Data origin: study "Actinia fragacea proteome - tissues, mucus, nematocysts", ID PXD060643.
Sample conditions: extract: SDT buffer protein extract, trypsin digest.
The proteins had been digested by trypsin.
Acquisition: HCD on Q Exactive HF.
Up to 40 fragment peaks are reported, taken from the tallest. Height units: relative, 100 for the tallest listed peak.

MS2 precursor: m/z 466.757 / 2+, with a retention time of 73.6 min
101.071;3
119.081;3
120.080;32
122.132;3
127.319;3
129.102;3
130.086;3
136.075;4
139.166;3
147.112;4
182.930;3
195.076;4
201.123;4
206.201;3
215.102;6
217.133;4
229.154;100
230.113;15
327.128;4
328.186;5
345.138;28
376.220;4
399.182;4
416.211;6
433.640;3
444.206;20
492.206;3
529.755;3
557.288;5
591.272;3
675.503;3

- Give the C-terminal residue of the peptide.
  L/I (leucine or isoleucine).

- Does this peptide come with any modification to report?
  Negative.

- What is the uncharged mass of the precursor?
  In daltons, 931.499, from (m/z − 1.00728) × 2.

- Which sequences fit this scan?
  TQDVIFPL
How sure: 98%

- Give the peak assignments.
  229.154: y2 | 376.220: y3 | 230.113: b2 | 345.138: b3 | 444.206: b4 | 557.288: b5 | 327.128: b3-H2O | 416.211: a4 | 215.102: int DV | 328.186: int DVI | 101.071: imm. Q | 120.080: imm. F

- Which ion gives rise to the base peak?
  m/z 229.154: y2, the last 2 residues (PL), charge 1+.

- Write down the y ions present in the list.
  y2 and y3.

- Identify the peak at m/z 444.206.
  What appears at m/z 444.206 is b4, namely the first 4 residues (TQDV), charge 1+.